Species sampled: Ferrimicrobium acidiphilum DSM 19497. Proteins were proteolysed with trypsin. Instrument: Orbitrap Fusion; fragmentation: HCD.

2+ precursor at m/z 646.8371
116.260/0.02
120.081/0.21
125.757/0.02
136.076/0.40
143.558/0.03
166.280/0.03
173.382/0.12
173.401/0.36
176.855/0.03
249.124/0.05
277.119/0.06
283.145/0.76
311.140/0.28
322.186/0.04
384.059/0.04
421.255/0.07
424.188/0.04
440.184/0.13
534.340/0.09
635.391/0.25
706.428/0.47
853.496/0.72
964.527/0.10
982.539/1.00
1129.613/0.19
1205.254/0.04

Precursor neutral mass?
Applying (m/z − 1.00728) × 2 yields 1291.660 Da.

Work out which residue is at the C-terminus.
Arginine [R].

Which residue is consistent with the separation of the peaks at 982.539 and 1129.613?
Gap of 147.074 observed, consistent with residue mass 147.068 for phenylalanine (F).

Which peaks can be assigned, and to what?
322.186 y2, 421.255 y3, 534.340 y4, 635.391 y5, 706.428 y6, 853.496 y7, 982.539 y8, 1129.613 y9, 311.140 b2, 440.184 b3, 964.527 y8-H2O, 283.145 a2, 249.124 internal FE-CO, 277.119 internal FE, 424.188 internal FEF, 120.081 immonium F, 136.076 immonium Y

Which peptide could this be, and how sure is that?
YFEFATLVFR
Estimated probability: 99%

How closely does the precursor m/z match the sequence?
Error -0.4 ppm vs. calculated m/z 646.8373.

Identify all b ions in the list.
b2 and b3.

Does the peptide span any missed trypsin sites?
No site was missed.

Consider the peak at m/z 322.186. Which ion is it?
The annotation at m/z 322.186 is y2, which stands for the last 2 residues (FR), charge 1+.